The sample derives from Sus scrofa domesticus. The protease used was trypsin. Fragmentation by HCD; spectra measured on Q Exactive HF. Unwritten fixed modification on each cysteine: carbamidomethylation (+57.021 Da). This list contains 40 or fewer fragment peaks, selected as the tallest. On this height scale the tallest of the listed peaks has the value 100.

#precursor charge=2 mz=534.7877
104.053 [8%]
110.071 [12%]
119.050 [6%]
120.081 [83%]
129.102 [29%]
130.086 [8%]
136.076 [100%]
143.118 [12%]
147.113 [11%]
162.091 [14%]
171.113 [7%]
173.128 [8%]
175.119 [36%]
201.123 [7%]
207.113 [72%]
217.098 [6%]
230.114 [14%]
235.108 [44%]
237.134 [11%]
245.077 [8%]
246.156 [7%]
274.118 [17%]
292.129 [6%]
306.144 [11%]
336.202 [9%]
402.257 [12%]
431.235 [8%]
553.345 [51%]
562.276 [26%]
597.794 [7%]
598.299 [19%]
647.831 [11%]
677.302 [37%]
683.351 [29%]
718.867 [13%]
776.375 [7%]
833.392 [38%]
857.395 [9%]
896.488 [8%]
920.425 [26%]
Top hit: ATDEVPLAPR (0.70); TQRTFCKK (0.05)
The evidence is split between these peptides.
Identified fragments, taking the likeliest candidate: 175.119 -> y1, 553.345 -> y5, 896.488 -> y8